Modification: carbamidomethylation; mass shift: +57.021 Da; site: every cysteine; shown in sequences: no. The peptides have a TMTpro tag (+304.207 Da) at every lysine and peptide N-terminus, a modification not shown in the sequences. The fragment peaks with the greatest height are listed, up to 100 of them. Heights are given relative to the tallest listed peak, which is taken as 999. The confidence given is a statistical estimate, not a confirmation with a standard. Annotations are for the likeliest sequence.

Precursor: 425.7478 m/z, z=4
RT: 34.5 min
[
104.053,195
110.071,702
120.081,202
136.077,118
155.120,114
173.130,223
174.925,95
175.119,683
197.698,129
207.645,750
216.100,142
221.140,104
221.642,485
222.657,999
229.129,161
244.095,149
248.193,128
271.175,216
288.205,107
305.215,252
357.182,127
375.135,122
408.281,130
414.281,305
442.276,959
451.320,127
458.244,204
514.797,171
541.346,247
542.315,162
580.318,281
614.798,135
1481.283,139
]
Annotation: 175.12 [y1 +R] | 222.66 [y3++ +LR] | 514.80 [y8++] | 580.32 [y9++ +M] | 442.28 [b1 +H] | 221.64 [b1++] | 541.35 [b2 +V] | 271.18 [b2++] | 458.24 [b5++ +MNE] | 542.32 [y4-NH3] | 414.28 [a1] | 216.10 [int(NE-CO)] | 244.10 [int(NE)] | 357.18 [int(NEL)] | 375.14 [int(MNE)] | 104.05 [immonium M] | 110.07 [immonium H] | 305.22 [intact tag]
Call: HVMNELIDLRR, near certain
Mods: only the fixed ones
Calculated monoisotopic mass: 1698.9524 Da
Intensity explained: 71%
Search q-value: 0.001
Protein: Dedicator of cytokinesis protein 3 (Dock3, Q8CIQ7)
Protein positions: 117-127
Taxon: Mus musculus
Residues whose order the peaks leave open: N4-E5, L6-D8, L9-R10

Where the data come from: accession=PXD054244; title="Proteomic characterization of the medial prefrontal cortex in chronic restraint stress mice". The analysed material came from Mus musculus. Cleaved with trypsin. Data were collected on Orbitrap Fusion Lumos.